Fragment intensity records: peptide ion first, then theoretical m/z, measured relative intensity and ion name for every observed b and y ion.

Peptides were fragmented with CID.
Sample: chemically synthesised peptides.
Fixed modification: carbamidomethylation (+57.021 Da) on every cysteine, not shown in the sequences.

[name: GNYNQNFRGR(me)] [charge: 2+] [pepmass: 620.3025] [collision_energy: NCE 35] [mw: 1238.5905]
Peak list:
189.1346=20.0 = y1
246.1561=57.0 = y2
332.1879=5.0 = y5++
335.1350=24.0 = b3
396.2172=26.0 = y6++
402.2572=17.0 = y3
449.1779=18.0 = b4
453.2386=38.0 = y7++
497.7281=26.0 = b8++
526.2388=64.0 = b9++
534.7703=83.0 = y8++
549.3256=28.0 = y4
577.2365=32.0 = b5
591.7917=33.0 = y9++
663.3685=26.0 = y5
691.2794=9.0 = b6
791.4271=12.0 = y6
838.3478=13.0 = b7
905.4700=11.0 = y7
994.4490=79.0 = b8
1051.4705=100.0 = b9
1068.5333=46.0 = y8
END

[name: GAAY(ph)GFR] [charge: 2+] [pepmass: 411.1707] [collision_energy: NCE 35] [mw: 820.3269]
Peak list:
129.0659=5.0 = b2
175.1190=2.0 = y1
200.1030=6.0 = b3
322.1874=6.0 = y2
347.1414=100.0 = y5++
379.2088=20.0 = y3
382.6600=7.0 = y6++
443.1326=12.0 = b4
500.1541=4.0 = b5
622.2385=25.0 = y4
647.2225=3.0 = b6
693.2756=37.0 = y5
END

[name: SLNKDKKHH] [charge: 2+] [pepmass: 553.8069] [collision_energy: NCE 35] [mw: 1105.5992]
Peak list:
156.0768=14.6 = y1
275.1664=87.5 = y4++
279.6477=2.1 = b5++
293.1357=35.4 = y2
315.1663=10.4 = b3
396.7274=8.3 = y6++
421.2306=16.7 = y3
443.2613=6.2 = b4
453.7488=50.0 = y7++
476.2722=43.8 = b8++
510.2909=12.5 = y8++
549.3256=2.1 = y4
558.2882=16.7 = b5
664.3525=58.3 = y5
686.3832=29.2 = b6
792.4475=27.1 = y6
814.4781=100.0 = b7
906.4904=18.8 = y7
951.5370=85.4 = b8
END

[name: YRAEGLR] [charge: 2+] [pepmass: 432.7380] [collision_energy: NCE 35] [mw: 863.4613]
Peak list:
175.1190=56.0 = y1
260.6294=5.0 = b4++
288.2030=48.0 = y2
289.1401=3.0 = b5++
320.1717=26.0 = b2
345.2245=53.0 = y3
351.2063=15.0 = y6++
391.2088=10.0 = b3
474.2671=16.0 = y4
520.2514=44.0 = b4
545.3042=94.0 = y5
577.2729=43.0 = b5
690.3569=100.0 = b6
701.4053=2.0 = y6
END

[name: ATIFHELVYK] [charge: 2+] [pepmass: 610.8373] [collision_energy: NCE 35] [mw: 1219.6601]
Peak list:
286.1761=5.0 = b3
310.1761=32.0 = y2
394.7187=27.0 = y6++
409.2445=14.0 = y3
433.2445=4.0 = b4
468.2529=59.0 = y7++
522.3286=18.0 = y4
524.7949=100.0 = y8++
537.7845=3.0 = b9++
570.3035=14.0 = b5
575.3188=34.0 = y9++
651.3712=42.0 = y5
699.3461=14.0 = b6
788.4301=89.0 = y6
812.4301=20.0 = b7
911.4985=41.0 = b8
935.4985=85.0 = y7
1048.5826=17.0 = y8
1074.5619=21.0 = b9
END

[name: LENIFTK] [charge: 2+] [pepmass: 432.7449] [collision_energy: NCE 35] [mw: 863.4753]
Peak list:
147.1128=2.0 = y1
243.1339=37.0 = b2
248.1605=5.0 = y2
357.1768=6.0 = b3
395.2289=13.0 = y3
470.2609=4.0 = b4
508.3130=8.0 = y4
617.3293=2.0 = b5
622.3559=100.0 = y5
718.3770=2.0 = b6
751.3985=18.0 = y6
END

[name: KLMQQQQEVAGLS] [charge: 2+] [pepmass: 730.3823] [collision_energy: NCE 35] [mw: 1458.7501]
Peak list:
242.1863=2.0 = b2
276.1554=2.0 = y3
347.1925=7.0 = y4
373.2268=3.0 = b3
446.2609=2.0 = y5
501.2854=6.0 = b4
557.2897=6.0 = b9++
575.3035=2.0 = y6
592.8082=7.0 = b10++
621.3190=65.0 = b11++
629.3439=7.0 = b5
677.8610=100.0 = b12++
703.3621=5.0 = y7
757.4025=5.0 = b6
831.4207=2.0 = y8
885.4611=4.0 = b7
959.4792=2.0 = y9
1014.5037=7.0 = b8
1087.5378=3.0 = y10
1113.5721=31.0 = b9
1184.6093=19.0 = b10
1218.5784=2.0 = y11
1241.6307=7.0 = b11
1331.6624=1.0 = y12
END

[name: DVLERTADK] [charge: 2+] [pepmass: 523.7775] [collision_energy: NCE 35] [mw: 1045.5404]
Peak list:
215.1026=21.0 = b2
262.1397=11.0 = y2
328.1867=4.0 = b3
333.1768=3.0 = y3
357.6927=1.0 = b6++
360.1878=1.0 = y6++
416.7298=67.0 = y7++
434.2245=7.0 = y4
450.7247=2.0 = b8++
457.2293=8.0 = b4
466.2640=100.0 = y8++
590.3256=25.0 = y5
613.3304=7.0 = b5
714.3781=5.0 = b6
719.3682=28.0 = y6
785.4152=25.0 = b7
832.4523=36.0 = y7
900.4421=50.0 = b8
END

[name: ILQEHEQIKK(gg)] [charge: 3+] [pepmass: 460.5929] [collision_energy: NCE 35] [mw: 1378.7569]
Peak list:
227.1754=13.0 = b2
261.1557=2.0 = y1
355.2340=2.0 = b3
375.6927=1.0 = b6++
389.2507=2.0 = y2
439.7220=2.0 = b7++
448.7511=10.0 = y6++
502.3347=2.0 = y3
513.2723=8.0 = y7++
560.3115=2.0 = b9++
577.3016=100.0 = y8++
621.3355=2.0 = b5
633.8437=84.0 = y9++
END

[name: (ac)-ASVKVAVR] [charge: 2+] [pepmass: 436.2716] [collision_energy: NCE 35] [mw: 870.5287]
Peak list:
175.1190=16.0 = y1
201.0870=11.0 = b2
274.1874=7.0 = y2
286.6976=18.0 = y5++
299.6816=1.0 = b6++
300.1554=10.0 = b3
336.2318=16.0 = y6++
345.2245=37.0 = y3
349.2158=2.0 = b7++
379.7478=68.0 = y7++
428.2504=36.0 = b4
444.2929=85.0 = y4
527.3188=14.0 = b5
572.3879=100.0 = y5
598.3559=6.0 = b6
671.4563=8.0 = y6
697.4243=4.0 = b7
758.4883=5.0 = y7
END

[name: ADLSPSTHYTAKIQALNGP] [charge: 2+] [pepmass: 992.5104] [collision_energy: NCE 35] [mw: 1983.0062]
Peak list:
300.1554=1.0 = b3
387.1874=6.0 = b4
400.2191=2.0 = y4
471.2562=4.0 = y5
571.2722=2.0 = b6
572.7671=3.0 = b11++
599.3148=12.0 = y6
636.8146=6.0 = b12++
656.8541=15.0 = y12++
672.3199=4.0 = b7
693.3566=4.0 = b13++
707.3779=3.0 = y13++
712.3988=10.0 = y7
757.3859=16.0 = b14++
792.9045=15.0 = b15++
799.4203=72.0 = y15++
809.3788=26.0 = b8
840.4938=38.0 = y8
842.9363=21.0 = y16++
849.4465=51.0 = b16++
899.4783=100.0 = y17++
906.4680=77.0 = b17++
911.5309=16.0 = y9
934.9787=80.0 = b18++
956.9918=6.0 = y18++
972.4421=21.0 = b9
1012.5786=19.0 = y10
1073.4899=21.0 = b10
1144.5270=38.0 = b11
1175.6418=26.0 = y11
1272.6219=21.0 = b12
1312.7008=27.0 = y12
1385.7059=16.0 = b13
1413.7485=6.0 = y13
1500.7805=3.0 = y14
1513.7645=24.0 = b14
1584.8016=17.0 = b15
1597.8333=11.0 = y15
1697.8857=9.0 = b16
END